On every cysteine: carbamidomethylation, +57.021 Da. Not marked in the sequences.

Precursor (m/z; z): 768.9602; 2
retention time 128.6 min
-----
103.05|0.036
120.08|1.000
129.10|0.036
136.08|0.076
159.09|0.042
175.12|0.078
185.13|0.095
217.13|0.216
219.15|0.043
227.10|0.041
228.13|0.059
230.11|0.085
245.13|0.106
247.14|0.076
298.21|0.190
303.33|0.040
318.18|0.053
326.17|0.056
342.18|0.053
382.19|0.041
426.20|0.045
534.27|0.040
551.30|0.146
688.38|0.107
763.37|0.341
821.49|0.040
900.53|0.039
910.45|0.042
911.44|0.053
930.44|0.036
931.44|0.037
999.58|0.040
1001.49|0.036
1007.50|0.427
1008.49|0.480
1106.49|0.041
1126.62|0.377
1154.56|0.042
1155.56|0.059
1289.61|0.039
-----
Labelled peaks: 175.12 = y1 +R, 688.38 = y6, 900.53 = y8 +VI, 1126.62 = y10 +PE, 185.13 = b2 +LA, 298.21 = b3 +L, 326.17 = int(PEV), 120.08 = imm. F
Putative peptide: LALLPEVIPTPAFR
ID confidence: 0.90
Monoisotopic mass: 1535.9076 Da; Share of listed intensity explained: 40%; Backbone bonds with an ion: 6 of 13; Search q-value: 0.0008; Order taken from the database: L1-A2, P5-E6, V7-I8, P9-F13

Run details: The proteins underwent trypsin digestion. The spectra were recorded with HCD fragmentation.